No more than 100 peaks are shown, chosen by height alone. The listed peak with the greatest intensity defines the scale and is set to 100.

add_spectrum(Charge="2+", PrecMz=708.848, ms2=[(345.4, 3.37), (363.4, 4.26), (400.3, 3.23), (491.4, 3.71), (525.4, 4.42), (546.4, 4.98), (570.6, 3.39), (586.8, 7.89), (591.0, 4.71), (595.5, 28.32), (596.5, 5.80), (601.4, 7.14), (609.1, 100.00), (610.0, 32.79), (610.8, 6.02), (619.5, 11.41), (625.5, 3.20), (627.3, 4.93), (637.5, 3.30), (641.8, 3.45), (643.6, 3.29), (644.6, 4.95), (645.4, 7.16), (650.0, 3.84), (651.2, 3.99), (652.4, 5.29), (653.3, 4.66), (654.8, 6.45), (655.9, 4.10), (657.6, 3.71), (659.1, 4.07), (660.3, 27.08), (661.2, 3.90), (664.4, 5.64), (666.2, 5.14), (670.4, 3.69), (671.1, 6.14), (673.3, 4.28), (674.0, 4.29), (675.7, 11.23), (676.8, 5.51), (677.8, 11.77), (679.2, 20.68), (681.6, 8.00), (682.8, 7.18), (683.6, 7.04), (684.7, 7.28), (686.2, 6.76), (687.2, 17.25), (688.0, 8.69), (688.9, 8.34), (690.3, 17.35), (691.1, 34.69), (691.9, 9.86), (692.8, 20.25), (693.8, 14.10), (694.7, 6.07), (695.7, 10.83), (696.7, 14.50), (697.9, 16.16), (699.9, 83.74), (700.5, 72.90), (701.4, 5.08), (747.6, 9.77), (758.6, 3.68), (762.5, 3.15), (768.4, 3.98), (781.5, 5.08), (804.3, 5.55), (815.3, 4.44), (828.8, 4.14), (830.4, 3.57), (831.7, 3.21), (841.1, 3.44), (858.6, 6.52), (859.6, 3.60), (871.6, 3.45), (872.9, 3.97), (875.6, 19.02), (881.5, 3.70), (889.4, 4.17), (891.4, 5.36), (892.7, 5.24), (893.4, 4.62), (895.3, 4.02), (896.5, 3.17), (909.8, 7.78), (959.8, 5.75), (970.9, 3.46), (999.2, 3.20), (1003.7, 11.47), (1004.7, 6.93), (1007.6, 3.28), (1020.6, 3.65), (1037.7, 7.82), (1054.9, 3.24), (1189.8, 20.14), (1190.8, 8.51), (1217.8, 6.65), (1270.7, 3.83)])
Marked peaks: 699.9 (precursor-H2O++); 595.5 (y9++); 1189.8 (y9); 875.6 (y7); 1003.7 (y8); 619.5 (y5); 747.6 (y6); 1190.8 (y9 M+1); 1037.7 (b8-NH3); 1004.7 (y8 M+1); 858.6 (y7-NH3); 525.4 (b4-NH3); 363.4 (y3); 491.4 (y4); 670.4 (b5); 859.6 (y7-NH3 M+1); 345.4 (y3-H2O)
Suggested sequence: QVWQQQQQESK
Est. probability: 0.99
Monoisotopic mass: 1415.6793 Da
Intensity explained: 24%
Bond coverage: 7 of 10
Neutral mass: 1415.681 Da

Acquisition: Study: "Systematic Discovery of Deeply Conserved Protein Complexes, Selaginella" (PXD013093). The material is from Selaginella moellendorffii. Conditions of this sample: run type: fraction series; material: green tissue; extract: native protein extract, size exclusion chromatography; fraction: SEC fraction 26. Digestion enzyme: trypsin. The experiment used Orbitrap Fusion Lumos as its mass spectrometer. Fragment masses are of low resolution, good to about 0.5 m/z.